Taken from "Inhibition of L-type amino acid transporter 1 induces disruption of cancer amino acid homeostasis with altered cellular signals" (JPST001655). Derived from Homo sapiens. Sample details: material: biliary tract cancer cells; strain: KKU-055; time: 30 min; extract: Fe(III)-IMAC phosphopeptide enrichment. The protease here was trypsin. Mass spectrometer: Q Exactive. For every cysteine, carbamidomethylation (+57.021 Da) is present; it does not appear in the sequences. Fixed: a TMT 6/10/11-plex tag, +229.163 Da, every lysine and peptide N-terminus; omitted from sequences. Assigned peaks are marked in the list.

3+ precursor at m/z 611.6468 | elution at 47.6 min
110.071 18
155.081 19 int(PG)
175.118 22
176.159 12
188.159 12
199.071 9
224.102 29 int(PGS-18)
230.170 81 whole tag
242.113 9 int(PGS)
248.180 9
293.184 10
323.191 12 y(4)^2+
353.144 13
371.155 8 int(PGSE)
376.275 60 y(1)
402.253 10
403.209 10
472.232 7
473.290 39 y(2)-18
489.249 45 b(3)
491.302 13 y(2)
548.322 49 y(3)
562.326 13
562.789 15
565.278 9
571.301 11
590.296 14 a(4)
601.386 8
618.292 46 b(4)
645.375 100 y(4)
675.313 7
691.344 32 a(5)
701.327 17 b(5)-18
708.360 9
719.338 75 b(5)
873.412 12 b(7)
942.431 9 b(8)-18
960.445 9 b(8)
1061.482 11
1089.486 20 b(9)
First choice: SGDETPGSEVPGDK
Probability: 99%
Modified residues: only the fixed ones
Monoisotopic mass: 1831.9205 Da
Matched intensity: 76%
Cleavages seen: 10 of 13
Source protein: Heterogeneous nuclear ribonucleoprotein U-like protein 2 (HNRNPUL2, Q1KMD3)
Location: 161-174
Taxon: Homo sapiens
Order not shown by the fragments: S1-D3, P6-G7